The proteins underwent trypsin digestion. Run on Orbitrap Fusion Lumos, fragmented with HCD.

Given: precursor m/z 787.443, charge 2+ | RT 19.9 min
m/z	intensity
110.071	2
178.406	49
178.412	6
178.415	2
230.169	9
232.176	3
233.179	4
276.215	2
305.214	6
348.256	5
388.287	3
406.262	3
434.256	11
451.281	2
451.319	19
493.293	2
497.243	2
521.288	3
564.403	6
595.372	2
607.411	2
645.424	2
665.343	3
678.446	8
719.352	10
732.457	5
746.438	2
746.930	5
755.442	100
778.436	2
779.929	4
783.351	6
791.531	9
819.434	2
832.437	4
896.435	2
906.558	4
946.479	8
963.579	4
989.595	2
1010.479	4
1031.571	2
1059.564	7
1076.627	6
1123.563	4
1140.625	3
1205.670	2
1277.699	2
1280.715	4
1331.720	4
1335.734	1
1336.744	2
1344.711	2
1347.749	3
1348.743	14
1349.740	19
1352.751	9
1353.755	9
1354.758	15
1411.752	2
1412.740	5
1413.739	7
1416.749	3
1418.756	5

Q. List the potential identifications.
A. (+304.21)-ESM(+15.99)DLNLK(+304.21)
Probability correct: 0.99

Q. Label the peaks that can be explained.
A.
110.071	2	n/a
178.406	49	n/a
178.412	6	n/a
178.415	2	n/a
230.169	9	n/a
232.176	3	n/a
233.179	4	n/a
276.215	2	n/a
305.214	6	tag ion
348.256	5	n/a
388.287	3	n/a
406.262	3	a1+
434.256	11	b1+
451.281	2	n/a
451.319	19	y1+
493.293	2	a2+
497.243	2	n/a
521.288	3	b2+
564.403	6	y2+
595.372	2	n/a
607.411	2	n/a
645.424	2	n/a
665.343	3	n/a
678.446	8	y3+
719.352	10	b4-CH4SO+
732.457	5	n/a
746.438	2	n/a
746.930	5	n/a
755.442	100	parent-CH4SO++
778.436	2	parent-H2O++
779.929	4	n/a
783.351	6	b4+
791.531	9	y4+
819.434	2	n/a
832.437	4	b5-CH4SO+
896.435	2	b5+
906.558	4	y5+
946.479	8	b6-CH4SO+
963.579	4	n/a
989.595	2	y6-CH4SO+
1010.479	4	b6+
1031.571	2	n/a
1059.564	7	b7-CH4SO+
1076.627	6	y7-CH4SO+
1123.563	4	b7+
1140.625	3	y7+
1205.670	2	n/a
1277.699	2	n/a
1280.715	4	n/a
1331.720	4	n/a
1335.734	1	n/a
1336.744	2	n/a
1344.711	2	n/a
1347.749	3	n/a
1348.743	14	n/a
1349.740	19	n/a
1352.751	9	n/a
1353.755	9	n/a
1354.758	15	n/a
1411.752	2	n/a
1412.740	5	n/a
1413.739	7	n/a
1416.749	3	n/a
1418.756	5	n/a

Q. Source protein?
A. Fanconi anemia group J protein (BRIP1, Q9BX63), residues 379 to 386.